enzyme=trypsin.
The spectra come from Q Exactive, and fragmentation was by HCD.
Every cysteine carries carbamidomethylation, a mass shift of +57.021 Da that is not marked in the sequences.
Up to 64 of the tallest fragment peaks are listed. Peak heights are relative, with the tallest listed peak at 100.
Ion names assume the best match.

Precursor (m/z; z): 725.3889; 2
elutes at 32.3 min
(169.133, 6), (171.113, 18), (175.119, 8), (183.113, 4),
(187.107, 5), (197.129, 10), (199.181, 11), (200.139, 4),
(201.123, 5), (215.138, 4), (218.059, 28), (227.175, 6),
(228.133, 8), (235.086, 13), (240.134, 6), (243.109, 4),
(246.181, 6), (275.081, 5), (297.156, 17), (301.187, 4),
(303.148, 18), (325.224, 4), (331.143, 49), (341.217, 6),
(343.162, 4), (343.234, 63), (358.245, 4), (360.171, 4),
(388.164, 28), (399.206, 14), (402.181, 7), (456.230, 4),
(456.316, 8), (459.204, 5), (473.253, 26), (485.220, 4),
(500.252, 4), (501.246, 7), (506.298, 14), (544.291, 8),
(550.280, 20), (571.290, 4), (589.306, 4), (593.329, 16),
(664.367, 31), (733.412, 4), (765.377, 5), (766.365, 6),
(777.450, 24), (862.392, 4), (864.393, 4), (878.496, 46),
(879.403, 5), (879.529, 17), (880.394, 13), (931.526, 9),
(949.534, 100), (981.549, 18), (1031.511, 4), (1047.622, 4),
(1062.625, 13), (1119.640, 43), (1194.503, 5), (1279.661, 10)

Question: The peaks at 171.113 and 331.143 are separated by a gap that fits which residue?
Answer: The step is 160.030; cysteine (C) with carbamidomethylation has residue mass 160.031 and matches it.

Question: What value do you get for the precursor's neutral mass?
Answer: Multiplying (m/z − 1.00728) by 2 gives a neutral mass of 1448.763 Da.

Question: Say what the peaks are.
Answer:
y2 +VK	246.181
y3 +P	343.234
y4 +Y	506.298
y5 +S	593.329
y6 +A	664.367
y7 +I	777.450
y8 +T	878.496
y9 +A	949.534
y10 +I	1062.625
y11 +G	1119.640
y12 +C	1279.661
b2 +GL	171.113
b3 +C	331.143
b4 +G	388.164
b5 +I	501.246
y3-H2O	325.224
y9-H2O	931.526
a3	303.148
a4	360.171
a5	473.253
internal PV-CO	169.133
internal PV	197.129
internal TI	215.138
internal CG	218.059
internal CGIA	402.181

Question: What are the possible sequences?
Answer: GLCGIATIASYPVK [99%]

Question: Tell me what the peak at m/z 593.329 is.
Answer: The peak at m/z 593.329 is assigned to y5, which represents the last 5 residues (SYPVK), charge 1+.

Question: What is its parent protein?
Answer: Actinidain (LOC104225040, A0A1U7W4Z0, Nicotiana sylvestris), residues 348 to 361; the same sequence is also encoded elsewhere (other genes: 3).

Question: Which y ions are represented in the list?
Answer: y2, y3, y4, y5, y6, y7, y8, y9, y10, y11 and y12.

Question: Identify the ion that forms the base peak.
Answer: m/z 949.534 represents y9, namely the last 9 residues (ATIASYPVK), charge 1+.